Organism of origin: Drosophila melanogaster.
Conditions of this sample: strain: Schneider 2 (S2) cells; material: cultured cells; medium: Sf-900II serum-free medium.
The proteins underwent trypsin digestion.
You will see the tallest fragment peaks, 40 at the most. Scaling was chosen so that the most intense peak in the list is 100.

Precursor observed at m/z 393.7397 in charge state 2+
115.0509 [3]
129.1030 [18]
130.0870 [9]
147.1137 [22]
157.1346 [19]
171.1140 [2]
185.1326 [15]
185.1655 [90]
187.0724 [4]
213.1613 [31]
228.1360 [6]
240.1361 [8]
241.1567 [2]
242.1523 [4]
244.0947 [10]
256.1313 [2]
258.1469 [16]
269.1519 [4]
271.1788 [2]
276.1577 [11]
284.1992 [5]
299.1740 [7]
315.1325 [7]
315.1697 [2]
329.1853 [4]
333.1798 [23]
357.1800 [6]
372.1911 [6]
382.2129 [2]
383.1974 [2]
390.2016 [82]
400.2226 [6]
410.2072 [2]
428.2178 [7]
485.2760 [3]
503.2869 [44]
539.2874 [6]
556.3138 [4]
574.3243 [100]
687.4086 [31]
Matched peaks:
GG internal	115.0509
y1-H2O	129.1030
y1-NH3	130.0870
y1	147.1137
LG internal	171.1140
a2	185.1655
GE internal	187.0724
b2	213.1613
LGG internal	228.1360
ALG internal	242.1523
GGE internal	244.0947
y2-H2O	258.1469
y2	276.1577
b3	284.1992
ALGG internal	299.1740
y3-H2O	315.1697
y3	333.1798
LGGE internal	357.1800
y4-H2O	372.1911
y4	390.2016
y5-H2O	485.2760
y5	503.2869
y6-H2O	556.3138
y6	574.3243
y7	687.4086
Proposed peptides:
- VLALGGEK (99%)
Chemical formula: C35H63N9O11
Bonds covered: 7 of 7
Residues the ladder does not order: none